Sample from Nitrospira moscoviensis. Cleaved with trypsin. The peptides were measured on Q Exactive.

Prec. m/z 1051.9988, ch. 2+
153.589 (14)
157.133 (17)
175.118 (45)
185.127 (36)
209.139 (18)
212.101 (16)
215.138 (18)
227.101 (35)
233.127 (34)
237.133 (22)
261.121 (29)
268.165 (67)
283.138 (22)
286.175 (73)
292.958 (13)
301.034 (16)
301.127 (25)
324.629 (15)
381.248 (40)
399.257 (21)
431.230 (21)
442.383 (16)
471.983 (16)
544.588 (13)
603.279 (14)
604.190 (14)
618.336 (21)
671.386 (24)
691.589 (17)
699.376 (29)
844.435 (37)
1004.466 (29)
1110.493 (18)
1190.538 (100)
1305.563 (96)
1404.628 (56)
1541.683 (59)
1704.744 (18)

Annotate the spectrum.
175.118 y1, 618.336 y5, 844.435 y7, 1004.466 y8, 1190.538 y9, 1305.563 y10, 1404.628 y11, 1541.683 y12, 1704.744 y13, 185.127 b2, 286.175 b3, 399.257 b4, 699.376 b6, 268.165 b3-H2O, 381.248 b4-H2O, 157.133 a2, 671.386 a6, 209.139 int HV-CO, 215.138 int LT, 227.101 int PE, 237.133 int HV, 301.127 int YH

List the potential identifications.
- ALTLYHVDWC(cam)PEC(cam)ALVR: 0.90